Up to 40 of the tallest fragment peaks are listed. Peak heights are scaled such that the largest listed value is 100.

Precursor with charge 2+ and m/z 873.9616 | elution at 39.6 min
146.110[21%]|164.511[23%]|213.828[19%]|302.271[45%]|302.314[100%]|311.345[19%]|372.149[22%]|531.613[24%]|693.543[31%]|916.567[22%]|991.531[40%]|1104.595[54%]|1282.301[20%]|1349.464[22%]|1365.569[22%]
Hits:
1) NQEASIIGAVAGAQYVR - 0.40
2) NQEASILGAVAGAQYVR - 0.20
Neutral mass: 1745.909 Da
Fragment ions for the first candidate: 1104.595 y11+ | 991.531 y10+ | 372.149 b3+

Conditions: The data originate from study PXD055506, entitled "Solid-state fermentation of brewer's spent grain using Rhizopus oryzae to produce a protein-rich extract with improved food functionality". The study covers Hordeum vulgare and Rhizopus arrhizus. Recorded for this sample: treatment: solid-state fermentation with Rhizopus oryzae; material: brewer's spent grain. Proteins were proteolysed with trypsin. Measured on Q Exactive HF (HCD).